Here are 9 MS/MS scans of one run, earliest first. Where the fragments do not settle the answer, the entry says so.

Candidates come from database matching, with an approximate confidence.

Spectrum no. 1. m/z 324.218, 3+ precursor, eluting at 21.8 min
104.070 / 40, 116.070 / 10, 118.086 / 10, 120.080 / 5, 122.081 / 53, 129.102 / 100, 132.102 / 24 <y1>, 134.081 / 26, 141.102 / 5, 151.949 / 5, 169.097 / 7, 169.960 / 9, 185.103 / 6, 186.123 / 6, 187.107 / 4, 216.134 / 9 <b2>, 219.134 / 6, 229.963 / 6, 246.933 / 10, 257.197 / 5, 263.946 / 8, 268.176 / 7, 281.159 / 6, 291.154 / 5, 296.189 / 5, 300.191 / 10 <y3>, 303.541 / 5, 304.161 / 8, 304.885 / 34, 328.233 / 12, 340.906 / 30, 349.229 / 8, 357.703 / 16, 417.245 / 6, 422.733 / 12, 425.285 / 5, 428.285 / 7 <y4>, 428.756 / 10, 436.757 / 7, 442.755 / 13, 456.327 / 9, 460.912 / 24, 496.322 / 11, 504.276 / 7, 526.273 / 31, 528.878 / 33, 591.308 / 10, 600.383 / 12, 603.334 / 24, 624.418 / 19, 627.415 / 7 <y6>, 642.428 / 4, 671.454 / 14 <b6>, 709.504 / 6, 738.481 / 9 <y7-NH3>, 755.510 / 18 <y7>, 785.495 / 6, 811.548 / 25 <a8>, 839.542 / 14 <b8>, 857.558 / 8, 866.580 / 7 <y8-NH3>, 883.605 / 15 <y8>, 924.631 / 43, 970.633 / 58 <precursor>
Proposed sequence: SKKAKKPAL, strong
Elemental formula: C44H83N13O11 | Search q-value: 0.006 | Observed mass: 969.632 Da | Order taken from the database: A4-K5, P7-A8

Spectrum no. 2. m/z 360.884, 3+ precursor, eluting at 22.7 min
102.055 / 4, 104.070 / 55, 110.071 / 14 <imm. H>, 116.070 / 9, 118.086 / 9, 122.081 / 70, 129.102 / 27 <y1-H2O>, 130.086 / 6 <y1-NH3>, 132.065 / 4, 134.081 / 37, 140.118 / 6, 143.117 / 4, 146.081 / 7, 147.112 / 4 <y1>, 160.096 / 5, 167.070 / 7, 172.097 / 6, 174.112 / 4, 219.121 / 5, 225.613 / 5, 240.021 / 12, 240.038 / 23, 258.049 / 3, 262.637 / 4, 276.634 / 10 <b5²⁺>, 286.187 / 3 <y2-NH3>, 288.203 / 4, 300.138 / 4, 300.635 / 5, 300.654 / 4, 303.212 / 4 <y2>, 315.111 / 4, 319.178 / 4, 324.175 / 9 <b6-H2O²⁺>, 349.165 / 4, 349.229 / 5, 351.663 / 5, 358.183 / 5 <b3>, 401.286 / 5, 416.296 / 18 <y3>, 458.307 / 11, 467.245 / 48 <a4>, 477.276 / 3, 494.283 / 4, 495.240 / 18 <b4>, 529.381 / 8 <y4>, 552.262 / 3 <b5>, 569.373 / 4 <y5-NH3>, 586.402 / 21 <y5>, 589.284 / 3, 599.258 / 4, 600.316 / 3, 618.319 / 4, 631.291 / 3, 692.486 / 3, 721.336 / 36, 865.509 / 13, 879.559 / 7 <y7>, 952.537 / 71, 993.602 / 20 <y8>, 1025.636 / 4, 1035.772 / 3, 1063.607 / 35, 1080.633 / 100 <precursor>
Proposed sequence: SNRHGLIRK, very strong
Elemental formula: C45H81N19O12 | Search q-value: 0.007 | Observed mass: 1079.630 Da | Order taken from the database: none

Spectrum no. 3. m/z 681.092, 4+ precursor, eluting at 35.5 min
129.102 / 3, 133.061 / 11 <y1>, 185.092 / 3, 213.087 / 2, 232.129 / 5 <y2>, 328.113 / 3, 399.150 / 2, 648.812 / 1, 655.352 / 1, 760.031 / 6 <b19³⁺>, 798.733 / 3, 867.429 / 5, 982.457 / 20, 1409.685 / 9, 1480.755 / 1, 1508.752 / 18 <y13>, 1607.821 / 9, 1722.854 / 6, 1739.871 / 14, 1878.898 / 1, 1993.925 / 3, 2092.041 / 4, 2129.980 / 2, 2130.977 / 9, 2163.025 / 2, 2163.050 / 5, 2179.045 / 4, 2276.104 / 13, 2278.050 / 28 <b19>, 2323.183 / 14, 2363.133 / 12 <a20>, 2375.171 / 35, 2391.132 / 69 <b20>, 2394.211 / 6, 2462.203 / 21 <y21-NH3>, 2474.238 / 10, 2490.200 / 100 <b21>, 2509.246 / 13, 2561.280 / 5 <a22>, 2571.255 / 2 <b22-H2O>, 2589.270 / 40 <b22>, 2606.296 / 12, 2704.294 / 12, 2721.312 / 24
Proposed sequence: LEHSIDVYQKRCEAFGWNTLVVD-[-0.9840], weak
Observed mass: 2720.339 Da

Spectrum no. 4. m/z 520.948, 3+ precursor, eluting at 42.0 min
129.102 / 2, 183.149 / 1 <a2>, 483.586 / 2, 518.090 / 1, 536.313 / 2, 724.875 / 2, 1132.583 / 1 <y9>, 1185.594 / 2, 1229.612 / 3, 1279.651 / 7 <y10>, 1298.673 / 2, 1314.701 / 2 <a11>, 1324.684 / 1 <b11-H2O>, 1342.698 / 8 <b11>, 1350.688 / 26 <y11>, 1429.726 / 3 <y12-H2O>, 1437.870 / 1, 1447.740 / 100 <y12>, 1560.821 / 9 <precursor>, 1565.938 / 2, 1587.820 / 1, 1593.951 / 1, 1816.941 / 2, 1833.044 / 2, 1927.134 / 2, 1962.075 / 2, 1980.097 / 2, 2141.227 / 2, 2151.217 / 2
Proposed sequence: LPAFFERRSHTLS, strong
Elemental formula: C71H109N21O19 | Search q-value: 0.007 | Observed mass: 1559.822 Da | Order taken from the database: F5-T11, L12-S13

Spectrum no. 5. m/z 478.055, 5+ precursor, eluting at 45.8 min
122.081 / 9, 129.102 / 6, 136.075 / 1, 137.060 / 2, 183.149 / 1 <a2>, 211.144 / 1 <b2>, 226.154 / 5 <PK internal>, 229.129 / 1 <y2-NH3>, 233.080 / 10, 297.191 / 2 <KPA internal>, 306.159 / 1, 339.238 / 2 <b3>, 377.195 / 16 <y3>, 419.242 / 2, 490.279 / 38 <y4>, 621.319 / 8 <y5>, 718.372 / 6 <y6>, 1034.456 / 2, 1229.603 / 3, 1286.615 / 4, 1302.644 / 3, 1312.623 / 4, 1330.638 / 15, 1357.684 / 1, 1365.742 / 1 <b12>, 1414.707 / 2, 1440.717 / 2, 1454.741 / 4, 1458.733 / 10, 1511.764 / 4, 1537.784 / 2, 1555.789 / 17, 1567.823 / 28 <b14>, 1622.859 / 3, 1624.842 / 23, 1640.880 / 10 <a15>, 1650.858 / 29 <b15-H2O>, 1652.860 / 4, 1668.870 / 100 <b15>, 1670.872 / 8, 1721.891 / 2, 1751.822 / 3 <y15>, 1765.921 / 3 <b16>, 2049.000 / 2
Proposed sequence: LPKPAKPMSQMRMATPMLMRA, strong
Elemental formula: C102H180N30O25S5 | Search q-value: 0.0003 | Observed mass: 2385.239 Da | Order taken from the database: L1-P2, P4-K6, P7-R12, M13-A14, M19-A21

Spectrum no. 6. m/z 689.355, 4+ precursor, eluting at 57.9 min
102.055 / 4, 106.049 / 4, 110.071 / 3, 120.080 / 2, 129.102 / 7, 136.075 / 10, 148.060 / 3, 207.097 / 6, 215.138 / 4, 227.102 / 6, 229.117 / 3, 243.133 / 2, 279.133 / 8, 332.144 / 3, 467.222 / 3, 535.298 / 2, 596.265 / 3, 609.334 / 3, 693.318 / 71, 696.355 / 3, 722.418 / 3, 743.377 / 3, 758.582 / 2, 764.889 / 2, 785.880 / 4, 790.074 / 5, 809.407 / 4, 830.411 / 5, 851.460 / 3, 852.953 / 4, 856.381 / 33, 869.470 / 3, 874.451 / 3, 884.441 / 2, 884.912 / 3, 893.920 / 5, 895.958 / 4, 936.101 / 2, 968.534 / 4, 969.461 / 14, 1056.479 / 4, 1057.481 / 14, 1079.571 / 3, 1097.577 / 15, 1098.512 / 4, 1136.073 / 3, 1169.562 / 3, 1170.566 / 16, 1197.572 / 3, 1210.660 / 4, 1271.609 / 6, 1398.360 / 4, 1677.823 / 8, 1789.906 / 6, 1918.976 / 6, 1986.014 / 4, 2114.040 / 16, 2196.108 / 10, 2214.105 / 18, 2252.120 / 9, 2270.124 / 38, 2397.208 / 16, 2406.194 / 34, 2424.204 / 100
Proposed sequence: no peptide assigned
Observed mass: 2753.391 Da

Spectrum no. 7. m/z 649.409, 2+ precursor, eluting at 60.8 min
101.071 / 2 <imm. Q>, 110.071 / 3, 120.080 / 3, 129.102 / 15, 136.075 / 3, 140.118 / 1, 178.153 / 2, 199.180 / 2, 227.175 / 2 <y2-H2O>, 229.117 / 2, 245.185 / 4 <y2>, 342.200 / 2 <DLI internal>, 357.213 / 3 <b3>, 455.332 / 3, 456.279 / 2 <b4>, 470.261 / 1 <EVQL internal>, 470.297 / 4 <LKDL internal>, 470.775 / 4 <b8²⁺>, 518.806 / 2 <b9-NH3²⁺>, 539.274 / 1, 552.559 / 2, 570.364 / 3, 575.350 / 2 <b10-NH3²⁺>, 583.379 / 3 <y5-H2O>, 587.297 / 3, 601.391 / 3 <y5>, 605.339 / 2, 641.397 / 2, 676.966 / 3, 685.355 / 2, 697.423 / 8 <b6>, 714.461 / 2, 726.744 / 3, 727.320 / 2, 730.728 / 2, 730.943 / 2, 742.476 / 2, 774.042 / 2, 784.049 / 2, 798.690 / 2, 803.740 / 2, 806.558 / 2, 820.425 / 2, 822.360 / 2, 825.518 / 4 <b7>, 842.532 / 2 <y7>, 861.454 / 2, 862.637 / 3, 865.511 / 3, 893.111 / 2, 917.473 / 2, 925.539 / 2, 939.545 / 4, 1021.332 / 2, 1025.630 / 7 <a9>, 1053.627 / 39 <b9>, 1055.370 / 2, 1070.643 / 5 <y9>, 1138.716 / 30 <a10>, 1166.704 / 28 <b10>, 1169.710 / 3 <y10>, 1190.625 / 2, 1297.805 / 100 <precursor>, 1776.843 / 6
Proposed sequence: KVEVQLKDLIL, very strong
Elemental formula: C60H108N14O17 | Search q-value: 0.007 | Observed mass: 1296.803 Da | Order taken from the database: Q5-L6

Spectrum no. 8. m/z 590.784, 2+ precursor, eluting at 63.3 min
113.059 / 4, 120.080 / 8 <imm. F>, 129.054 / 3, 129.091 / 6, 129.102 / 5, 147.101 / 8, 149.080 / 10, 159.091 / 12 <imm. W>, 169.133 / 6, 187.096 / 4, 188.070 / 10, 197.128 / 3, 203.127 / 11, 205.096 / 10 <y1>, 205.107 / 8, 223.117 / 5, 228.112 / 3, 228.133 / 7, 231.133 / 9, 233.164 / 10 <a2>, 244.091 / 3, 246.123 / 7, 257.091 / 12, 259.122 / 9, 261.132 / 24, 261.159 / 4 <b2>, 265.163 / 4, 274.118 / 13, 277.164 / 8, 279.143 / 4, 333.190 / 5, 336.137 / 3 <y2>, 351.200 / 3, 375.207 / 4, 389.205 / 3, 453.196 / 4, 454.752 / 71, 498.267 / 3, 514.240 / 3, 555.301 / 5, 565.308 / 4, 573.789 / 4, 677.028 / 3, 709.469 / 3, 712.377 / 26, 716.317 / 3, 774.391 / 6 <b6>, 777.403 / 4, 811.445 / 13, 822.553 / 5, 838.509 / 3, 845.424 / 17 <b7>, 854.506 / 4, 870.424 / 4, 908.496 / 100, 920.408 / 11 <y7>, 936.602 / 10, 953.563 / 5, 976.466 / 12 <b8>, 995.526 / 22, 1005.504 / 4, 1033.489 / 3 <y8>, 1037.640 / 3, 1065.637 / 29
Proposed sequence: FLYNHVAMW, strong
Elemental formula: C58H77N13O12S | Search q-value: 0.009 | Observed mass: 1179.553 Da | Order taken from the database: Y3-V6

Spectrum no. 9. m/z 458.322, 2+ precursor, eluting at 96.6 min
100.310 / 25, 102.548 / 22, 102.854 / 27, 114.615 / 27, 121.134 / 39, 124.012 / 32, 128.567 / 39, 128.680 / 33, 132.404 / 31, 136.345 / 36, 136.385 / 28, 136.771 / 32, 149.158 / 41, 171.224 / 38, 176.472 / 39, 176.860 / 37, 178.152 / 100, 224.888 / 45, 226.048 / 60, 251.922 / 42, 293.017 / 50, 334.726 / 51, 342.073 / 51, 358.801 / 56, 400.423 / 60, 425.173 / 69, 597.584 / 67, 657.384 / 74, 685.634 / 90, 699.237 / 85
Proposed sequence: unassigned
Observed mass: 914.629 Da

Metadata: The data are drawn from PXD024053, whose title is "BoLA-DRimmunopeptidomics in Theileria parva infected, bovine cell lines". Sample: Bos taurus. Digestion: none; peptides measured without protease treatment.